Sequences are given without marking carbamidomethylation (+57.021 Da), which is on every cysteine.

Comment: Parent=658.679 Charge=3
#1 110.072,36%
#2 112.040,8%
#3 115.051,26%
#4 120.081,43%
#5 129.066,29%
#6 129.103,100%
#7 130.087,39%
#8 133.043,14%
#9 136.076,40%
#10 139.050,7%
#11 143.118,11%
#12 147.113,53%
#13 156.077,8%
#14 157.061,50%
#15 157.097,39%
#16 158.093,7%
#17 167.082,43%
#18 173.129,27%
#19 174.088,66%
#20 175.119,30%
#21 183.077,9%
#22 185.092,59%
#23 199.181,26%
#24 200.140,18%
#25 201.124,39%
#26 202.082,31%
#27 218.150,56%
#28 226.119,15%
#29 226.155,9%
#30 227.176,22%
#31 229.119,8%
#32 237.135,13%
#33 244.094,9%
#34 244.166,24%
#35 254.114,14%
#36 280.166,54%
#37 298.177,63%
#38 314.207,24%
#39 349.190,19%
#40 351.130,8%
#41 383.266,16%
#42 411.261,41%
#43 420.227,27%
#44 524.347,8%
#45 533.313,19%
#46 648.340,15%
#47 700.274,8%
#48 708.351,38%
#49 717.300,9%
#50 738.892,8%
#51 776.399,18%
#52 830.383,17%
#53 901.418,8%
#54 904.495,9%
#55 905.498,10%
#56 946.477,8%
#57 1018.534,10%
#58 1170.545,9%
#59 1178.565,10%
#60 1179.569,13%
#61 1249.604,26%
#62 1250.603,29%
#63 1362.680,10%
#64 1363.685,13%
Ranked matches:
* NSPSLLIACNKQDIAMAK: confident, 99%
Modified residues: only the fixed ones
Chemical formula: C83H144N24O27S2
Calculated monoisotopic mass: 1973.0074 Da
Backbone bonds with an ion: 13 of 17
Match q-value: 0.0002
Order not fixed by the main ion series: N1-S2, P3-L6
Fragment matches:
m/z 147.113: y1
m/z 218.150: y2
m/z 349.190: y3
m/z 420.227: y4
m/z 533.313: y5
m/z 648.340: y6
m/z 776.399: y7
m/z 904.495: y8
m/z 1018.534: y9
m/z 1178.565: y10
m/z 1249.604: y11
m/z 1362.680: y12
m/z 202.082: b2
m/z 129.103: y1-H2O
m/z 130.087: y1-NH3
m/z 200.140: y2-H2O
m/z 201.124: y2-NH3
m/z 174.088: a2
m/z 280.166: internal-PSL-H2O
m/z 298.177: internal-PSL
m/z 314.207: internal-SLL
m/z 411.261: internal-PSLL
m/z 524.347: internal-PSLLI
m/z 133.043: C(cam) immonium
m/z 905.498: y8 M+1
m/z 1179.569: y10 M+1
m/z 1250.603: y11 M+1
m/z 1363.685: y12 M+1

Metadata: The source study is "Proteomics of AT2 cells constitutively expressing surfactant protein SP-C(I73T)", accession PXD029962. Sample origin: Mus musculus. Experimental condition: strain: C57BL/6J; material: isolated lung alveolar type 2 cells; genotype: wild type (WT/CreERT). For digestion, trypsin was used. Instrument = Q Exactive HF; fragmentation = HCD.